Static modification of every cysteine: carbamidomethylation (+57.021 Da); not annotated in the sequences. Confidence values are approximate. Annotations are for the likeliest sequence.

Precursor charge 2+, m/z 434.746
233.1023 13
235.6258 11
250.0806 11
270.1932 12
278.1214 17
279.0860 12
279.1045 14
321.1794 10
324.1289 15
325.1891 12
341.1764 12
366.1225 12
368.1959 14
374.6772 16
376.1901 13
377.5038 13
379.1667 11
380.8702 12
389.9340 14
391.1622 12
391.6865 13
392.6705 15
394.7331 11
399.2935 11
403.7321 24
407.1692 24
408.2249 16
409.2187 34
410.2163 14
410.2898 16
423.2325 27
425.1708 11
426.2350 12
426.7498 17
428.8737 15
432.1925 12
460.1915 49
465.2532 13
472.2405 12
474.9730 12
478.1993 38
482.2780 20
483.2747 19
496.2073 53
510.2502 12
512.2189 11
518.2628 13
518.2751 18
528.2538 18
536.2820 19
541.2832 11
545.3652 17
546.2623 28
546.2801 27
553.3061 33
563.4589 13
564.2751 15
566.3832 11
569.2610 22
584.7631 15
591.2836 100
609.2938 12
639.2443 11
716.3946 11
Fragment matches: nothing assigned
Peptide matches: unidentified
Neutral mass: 867.477 Da

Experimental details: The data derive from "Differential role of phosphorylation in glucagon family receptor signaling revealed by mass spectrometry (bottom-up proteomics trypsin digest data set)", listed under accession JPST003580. This one is from Homo sapiens. Experimental condition: strain: FreeStyle 293-F; material: cells; treatment: glucagon (1-29); dose: 1 µM; time: 10 min. Protein digestion was performed with trypsin.